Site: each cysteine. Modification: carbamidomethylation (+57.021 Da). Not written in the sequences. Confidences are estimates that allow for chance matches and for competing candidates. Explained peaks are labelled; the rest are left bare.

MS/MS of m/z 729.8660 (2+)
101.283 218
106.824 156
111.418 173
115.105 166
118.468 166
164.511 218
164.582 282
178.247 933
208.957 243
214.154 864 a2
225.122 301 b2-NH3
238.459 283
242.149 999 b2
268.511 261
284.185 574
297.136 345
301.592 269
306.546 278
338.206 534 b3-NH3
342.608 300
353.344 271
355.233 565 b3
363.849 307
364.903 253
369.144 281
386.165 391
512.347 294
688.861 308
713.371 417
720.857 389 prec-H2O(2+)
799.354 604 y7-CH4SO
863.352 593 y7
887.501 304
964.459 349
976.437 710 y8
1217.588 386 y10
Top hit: QLLQLSDEM(+15.99)THK, good, 90%
Mods: oxidation on M9
Theoretical neutral mass: 1457.7184 Da
Precursor mass error: -0.7 ppm
Explained intensity: 43%
Backbone bonds with an ion: 4 of 11
Precursor neutral mass: 1457.717 Da
Order not fixed by the main ion series: Q1-L2, S6-K12

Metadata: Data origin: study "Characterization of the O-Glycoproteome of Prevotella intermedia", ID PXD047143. Source organism: Prevotella intermedia ATCC 25611 = DSM 20706. Conditions of this sample: strain: ATCC 25611. Proteolysis: trypsin. The data come from Orbitrap Fusion Lumos.